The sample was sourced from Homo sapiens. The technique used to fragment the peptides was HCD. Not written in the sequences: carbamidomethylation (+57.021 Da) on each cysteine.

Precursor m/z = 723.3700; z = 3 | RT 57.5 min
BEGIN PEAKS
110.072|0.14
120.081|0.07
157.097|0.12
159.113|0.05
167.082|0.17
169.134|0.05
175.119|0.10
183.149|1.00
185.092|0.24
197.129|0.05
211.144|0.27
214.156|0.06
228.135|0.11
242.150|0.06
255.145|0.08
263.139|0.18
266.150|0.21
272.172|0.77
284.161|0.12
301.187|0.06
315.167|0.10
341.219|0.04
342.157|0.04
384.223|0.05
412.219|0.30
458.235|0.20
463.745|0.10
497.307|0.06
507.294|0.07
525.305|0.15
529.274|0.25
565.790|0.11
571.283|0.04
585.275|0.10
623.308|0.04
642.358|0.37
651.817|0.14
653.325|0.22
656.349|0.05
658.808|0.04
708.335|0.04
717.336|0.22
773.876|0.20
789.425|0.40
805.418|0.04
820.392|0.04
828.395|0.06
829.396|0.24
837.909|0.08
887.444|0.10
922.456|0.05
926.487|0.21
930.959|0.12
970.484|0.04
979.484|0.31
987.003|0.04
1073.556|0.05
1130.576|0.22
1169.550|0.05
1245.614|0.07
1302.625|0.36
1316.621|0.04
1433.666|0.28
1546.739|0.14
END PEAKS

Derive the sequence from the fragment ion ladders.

For precursor m/z 723.3700 and charge 3+: neutral mass 2167.088 Da.

y series read C-terminus first; origin at water plus a proton (19.018):
y1 175.119: +156.101 = R
y2 272.172: +97.053 = P
y? 458.235: +186.063 = possibly W, or A + D, or E + G (order not shown)
y? 529.274: +71.039 = A
y? 642.358: +113.084 = L/I
y? 789.425: +147.067 = F
y? 926.487: +137.062 = H
y? 1073.556: +147.069 = F
y? 1130.576: +57.020 = G
y? 1245.614: +115.038 = possibly D
y? 1302.625: +57.011 = G
y? 1433.666: +131.041 = M
y? 1546.739: +113.073 = L/I
MH+ - last y ion: 621.36 = an open gap

Partial sequence: [gap 621.36]LMG[gap 115.038]GFHFLA[gap 186.063]PR. L = Leu or Ile.

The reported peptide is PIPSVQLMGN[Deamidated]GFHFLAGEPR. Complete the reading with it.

PIPSVQ weighs 621.349, for the gap of 621.36.
N[Deamidated] weighs 115.027, for the gap of 115.038.
GE weighs 186.064, for the gap of 186.063.
The whole peptide comes to 2167.088 Da, against 2167.088 measured.

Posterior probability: 98%
Matched peaks:
- 183.15: a2
- 272.17: y2
- 789.43: y7
- 642.36: y6
- 1302.63: y12
- 979.48: y18++
- 412.22: internal PSVQ
- 1433.67: y13
- 211.14: b2
- 529.27: y5
- 829.40: y15-NH3++
- 185.09: internal PS
- 717.34: y13++
- 653.33: y18+++
- 1130.58: y10
- 926.49: y8
- 266.15: internal PSV-H2O
- 458.24: y4
- 773.88: y14++
- 167.08: internal PS-H2O
- 525.31: internal PSVQL
- 110.07: imm H
- 651.82: y12++
- 1546.74: y14
- 930.96: y17++
- 284.16: internal PSV
- 157.10: internal PS-CO
- 565.79: y10++
- 228.14: internal VQ
- 887.44: y16++
- 463.75: y8++
- 175.12: y1
- 315.17: internal SVQ
- 837.91: y15++
- 255.15: y2-NH3
- 120.08: imm F
- 1245.61: y11
- 214.16: internal QL-CO
- 242.15: internal QL
- 656.35: internal PSVQLM
- 1073.56: y9
- 623.31: y11++
- 341.22: internal VQL
- 342.16: internal GFH
- 708.34: y13-H2O++
- 970.48: y18-H2O++